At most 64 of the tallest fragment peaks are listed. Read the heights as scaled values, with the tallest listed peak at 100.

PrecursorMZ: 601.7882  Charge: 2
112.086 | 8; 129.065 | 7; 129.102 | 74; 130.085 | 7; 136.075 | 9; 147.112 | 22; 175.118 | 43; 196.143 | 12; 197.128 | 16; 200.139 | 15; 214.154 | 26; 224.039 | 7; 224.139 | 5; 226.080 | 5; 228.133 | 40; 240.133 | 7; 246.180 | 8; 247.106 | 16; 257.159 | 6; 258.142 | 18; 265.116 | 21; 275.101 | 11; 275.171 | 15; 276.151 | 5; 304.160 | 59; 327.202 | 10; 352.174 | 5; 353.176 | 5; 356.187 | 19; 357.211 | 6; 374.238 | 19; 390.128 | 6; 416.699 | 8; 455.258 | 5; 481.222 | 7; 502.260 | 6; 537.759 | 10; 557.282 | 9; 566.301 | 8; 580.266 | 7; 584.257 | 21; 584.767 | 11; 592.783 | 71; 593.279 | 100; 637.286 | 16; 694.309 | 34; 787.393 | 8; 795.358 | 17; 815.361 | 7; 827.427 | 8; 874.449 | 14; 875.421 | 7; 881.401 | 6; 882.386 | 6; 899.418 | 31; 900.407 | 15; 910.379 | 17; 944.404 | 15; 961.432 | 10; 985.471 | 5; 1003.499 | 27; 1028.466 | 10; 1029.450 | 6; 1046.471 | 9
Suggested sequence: QIQEERDER
Estimated confidence: uncertain
Alternative assignments: QIEEENRER, outside chance
Another sequence also explains some of the peaks.
Ion assignments for the first candidate: 112.09: imm(R-NH3), 175.12: y1, 214.15: a2, 224.14: b2-H2O, 304.16: y2, 353.18: b3-NH3, 481.22: y7(2+), 537.76: y8(2+), 557.28: y4-H2O, 592.78: precursor-H2O(2+), 593.28: precursor-NH3(2+), 815.36: y6-H2O, 881.40: b7-H2O, 882.39: b7-NH3, 899.42: b7, 944.40: y7-NH3, 961.43: y7, 1028.47: b8

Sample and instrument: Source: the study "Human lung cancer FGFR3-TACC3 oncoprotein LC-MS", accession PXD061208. The sample derives from Homo sapiens. The sample: strain: A549; material: cell lysate immunoprecipitate; extract: anti-FLAG immunoprecipitation. Proteins were proteolysed with trypsin. Spectra were acquired by HCD fragmentation; the instrument was Orbitrap Exploris 480.